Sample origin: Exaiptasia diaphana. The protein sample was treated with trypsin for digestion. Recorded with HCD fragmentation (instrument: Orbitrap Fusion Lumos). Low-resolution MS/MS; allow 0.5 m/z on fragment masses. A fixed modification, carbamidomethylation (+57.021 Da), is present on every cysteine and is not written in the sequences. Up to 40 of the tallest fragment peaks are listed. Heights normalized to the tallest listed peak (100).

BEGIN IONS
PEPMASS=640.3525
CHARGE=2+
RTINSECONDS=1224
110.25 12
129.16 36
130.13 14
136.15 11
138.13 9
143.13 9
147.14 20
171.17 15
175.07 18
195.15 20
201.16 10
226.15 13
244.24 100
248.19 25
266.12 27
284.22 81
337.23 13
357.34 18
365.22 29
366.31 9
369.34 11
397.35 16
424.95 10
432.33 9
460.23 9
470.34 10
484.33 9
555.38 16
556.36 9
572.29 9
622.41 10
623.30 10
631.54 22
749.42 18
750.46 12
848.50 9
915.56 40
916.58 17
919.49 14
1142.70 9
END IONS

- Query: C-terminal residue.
  Residue: lysine (K).

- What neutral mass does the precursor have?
  The calculation (m/z − 1.00728) × 2 returns 1278.690 Da.

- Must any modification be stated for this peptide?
  No, none.

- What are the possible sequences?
  1. HGAVPTGEVAITK - very high, 99%

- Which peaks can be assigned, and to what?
  147.14 y1
432.33 y4
915.56 y9
1142.70 y12
195.15 b2
266.12 b3
365.22 b4
749.42 b8
848.50 b9
424.95 b9(2+)
919.49 b10
460.23 b10(2+)
129.16 y1-H2O
337.23 a4
248.19 y2 or b3-H2O
631.54 precursor-H2O(2+)
366.31 b4+i
916.58 y9+i

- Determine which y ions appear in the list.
  y1, y4, y9 and y12.

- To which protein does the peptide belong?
  Macro domain-containing protein (A0A913X263), residues 113 to 125.